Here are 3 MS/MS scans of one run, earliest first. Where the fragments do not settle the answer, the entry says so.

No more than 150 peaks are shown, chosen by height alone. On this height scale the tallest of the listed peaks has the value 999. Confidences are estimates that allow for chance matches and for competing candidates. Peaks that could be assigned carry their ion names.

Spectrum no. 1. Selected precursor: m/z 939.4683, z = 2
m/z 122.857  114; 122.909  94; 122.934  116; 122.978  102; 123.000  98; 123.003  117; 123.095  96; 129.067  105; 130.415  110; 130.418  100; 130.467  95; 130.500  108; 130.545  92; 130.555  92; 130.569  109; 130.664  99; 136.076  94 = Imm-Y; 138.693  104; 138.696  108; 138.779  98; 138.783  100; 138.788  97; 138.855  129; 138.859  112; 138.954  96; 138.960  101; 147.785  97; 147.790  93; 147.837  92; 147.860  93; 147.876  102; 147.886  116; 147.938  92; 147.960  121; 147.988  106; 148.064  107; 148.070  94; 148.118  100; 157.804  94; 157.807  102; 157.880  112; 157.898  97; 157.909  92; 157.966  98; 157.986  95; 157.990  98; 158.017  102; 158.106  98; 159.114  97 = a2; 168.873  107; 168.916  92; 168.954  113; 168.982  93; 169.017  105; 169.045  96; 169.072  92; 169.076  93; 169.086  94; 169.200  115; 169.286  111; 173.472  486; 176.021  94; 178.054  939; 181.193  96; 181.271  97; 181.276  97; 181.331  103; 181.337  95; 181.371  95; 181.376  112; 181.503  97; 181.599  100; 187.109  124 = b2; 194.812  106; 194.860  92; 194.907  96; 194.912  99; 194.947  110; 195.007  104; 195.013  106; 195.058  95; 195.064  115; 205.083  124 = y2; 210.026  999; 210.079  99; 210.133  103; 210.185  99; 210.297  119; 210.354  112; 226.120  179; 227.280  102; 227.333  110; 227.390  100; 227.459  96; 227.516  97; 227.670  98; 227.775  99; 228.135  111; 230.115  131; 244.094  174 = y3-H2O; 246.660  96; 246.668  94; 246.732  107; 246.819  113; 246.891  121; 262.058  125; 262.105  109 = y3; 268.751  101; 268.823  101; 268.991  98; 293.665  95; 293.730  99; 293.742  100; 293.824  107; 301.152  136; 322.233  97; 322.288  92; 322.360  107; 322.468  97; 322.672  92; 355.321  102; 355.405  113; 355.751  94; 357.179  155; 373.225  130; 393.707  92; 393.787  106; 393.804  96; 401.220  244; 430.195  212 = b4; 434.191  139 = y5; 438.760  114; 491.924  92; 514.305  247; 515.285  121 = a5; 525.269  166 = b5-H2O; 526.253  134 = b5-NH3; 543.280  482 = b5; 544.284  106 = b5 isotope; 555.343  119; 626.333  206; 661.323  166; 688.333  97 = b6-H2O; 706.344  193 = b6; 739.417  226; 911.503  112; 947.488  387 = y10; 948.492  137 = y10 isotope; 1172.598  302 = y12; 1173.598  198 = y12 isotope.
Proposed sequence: SVENLYPQPFGVITAGAD (high, 90%)
Intensity explained: 17%
Bond coverage: 8 of 17
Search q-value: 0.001

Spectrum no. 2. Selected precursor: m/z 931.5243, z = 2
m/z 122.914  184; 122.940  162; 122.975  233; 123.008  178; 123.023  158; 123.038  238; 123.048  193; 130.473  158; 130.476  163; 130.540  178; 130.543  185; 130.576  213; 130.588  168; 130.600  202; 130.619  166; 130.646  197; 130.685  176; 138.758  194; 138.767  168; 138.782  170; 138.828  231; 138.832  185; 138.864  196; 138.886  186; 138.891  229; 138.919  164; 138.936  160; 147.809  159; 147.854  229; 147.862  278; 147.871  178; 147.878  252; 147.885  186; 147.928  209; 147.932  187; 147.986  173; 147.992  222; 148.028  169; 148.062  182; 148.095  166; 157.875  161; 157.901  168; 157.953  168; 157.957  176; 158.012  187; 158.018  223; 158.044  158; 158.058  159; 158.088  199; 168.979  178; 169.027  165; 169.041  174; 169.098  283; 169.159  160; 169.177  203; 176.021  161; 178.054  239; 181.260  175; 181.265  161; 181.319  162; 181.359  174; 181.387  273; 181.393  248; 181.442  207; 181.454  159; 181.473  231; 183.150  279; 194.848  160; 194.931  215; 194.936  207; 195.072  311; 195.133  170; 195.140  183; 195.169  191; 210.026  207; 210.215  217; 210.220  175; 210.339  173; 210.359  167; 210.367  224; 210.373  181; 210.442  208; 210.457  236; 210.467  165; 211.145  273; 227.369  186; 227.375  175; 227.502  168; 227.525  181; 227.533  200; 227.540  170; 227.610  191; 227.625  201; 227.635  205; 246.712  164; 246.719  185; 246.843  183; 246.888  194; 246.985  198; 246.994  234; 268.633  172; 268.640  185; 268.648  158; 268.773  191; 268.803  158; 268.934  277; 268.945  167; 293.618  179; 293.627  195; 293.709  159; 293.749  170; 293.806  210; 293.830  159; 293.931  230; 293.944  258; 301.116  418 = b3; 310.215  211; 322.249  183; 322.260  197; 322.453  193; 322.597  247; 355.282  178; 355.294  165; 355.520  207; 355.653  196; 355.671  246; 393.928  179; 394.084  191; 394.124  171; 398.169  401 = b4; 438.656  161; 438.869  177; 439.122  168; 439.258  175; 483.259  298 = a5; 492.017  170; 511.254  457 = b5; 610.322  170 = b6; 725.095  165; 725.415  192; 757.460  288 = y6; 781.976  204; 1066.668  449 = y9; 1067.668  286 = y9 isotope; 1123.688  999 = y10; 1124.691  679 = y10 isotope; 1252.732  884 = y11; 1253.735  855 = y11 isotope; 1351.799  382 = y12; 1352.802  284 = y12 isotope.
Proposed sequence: [+57.0215]-AGDPLVEGPLVLQDILR (low, 40%)

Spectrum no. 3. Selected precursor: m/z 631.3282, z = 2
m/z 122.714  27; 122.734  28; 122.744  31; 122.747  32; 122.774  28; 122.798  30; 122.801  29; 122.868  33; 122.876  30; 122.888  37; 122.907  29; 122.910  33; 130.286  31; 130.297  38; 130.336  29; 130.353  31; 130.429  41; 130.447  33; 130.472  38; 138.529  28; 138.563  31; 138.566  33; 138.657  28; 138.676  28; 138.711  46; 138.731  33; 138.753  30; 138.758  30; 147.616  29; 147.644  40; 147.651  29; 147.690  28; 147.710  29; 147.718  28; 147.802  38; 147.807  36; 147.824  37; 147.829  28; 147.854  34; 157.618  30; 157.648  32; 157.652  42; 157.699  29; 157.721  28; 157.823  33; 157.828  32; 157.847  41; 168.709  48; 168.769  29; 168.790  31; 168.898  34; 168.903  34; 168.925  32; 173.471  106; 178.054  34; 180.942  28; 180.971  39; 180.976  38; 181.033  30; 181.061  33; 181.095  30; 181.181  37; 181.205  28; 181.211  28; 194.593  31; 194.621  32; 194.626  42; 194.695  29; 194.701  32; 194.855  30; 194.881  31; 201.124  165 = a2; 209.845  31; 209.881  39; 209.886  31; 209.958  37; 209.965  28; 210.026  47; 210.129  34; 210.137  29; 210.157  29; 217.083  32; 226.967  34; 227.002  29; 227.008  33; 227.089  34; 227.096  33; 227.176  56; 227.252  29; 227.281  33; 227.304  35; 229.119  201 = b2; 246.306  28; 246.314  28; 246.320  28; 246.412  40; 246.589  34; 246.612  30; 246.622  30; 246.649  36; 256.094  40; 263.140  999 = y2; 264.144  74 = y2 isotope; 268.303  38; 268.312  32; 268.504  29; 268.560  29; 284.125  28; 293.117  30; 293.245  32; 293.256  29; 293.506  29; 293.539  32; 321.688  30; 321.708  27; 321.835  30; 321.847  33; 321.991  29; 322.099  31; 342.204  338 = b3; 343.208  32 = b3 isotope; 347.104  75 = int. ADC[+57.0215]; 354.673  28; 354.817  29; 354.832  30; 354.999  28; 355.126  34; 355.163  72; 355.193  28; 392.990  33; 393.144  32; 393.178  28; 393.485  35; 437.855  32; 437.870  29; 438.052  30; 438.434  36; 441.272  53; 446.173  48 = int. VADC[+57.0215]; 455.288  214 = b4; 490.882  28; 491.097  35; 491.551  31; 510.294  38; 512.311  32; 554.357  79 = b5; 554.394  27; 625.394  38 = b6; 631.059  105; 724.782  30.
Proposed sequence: DILLVADC[+57.0215]VPF (very high, 98%)
Intensity explained: 33%
Bond coverage: 6 of 10
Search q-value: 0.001

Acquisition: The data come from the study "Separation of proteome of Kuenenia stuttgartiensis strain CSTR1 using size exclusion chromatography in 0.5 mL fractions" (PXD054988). The sample originates from Candidatus Kuenenia stuttgartensis. Recorded for this sample: run type: fraction series; strain: CSTR1; material: cell extract; extract: size exclusion fraction F4 (0.5 mL); fraction: F4. Protease used: trypsin. The mass spectrometer used was Orbitrap Fusion, with HCD as the fragmentation method.